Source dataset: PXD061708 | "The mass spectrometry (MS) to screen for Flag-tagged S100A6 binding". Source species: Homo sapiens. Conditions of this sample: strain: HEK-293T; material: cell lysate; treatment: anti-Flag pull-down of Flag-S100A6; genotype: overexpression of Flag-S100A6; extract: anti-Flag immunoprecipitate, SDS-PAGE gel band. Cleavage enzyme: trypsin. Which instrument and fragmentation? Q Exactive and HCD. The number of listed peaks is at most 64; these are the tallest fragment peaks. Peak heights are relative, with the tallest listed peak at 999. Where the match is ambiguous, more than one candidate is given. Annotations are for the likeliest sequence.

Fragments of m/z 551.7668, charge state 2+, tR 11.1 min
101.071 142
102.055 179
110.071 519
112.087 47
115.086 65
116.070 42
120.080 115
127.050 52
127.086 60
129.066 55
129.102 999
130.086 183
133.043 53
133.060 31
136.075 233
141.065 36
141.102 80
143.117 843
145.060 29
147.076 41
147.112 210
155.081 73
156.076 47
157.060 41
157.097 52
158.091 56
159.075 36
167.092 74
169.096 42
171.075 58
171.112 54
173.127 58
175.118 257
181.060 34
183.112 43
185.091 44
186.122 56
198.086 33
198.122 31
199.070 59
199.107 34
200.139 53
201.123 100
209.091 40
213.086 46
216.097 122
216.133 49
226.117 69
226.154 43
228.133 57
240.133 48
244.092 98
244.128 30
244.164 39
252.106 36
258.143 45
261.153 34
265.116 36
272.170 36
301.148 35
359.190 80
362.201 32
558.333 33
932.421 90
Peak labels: [(110.071, "imm. H"), (120.080, "imm. F"), (129.102, "y1-18"), (130.086, "y1-17"), (143.117, "a1"), (147.112, "y1"), (171.112, "b1"), (200.139, "a2"), (228.133, "b2"), (244.128, "y2-17"), (261.153, "y2"), (362.201, "y3"), (932.421, "y8")]
Candidate: [+57.0215]-LGNDFHTNK - low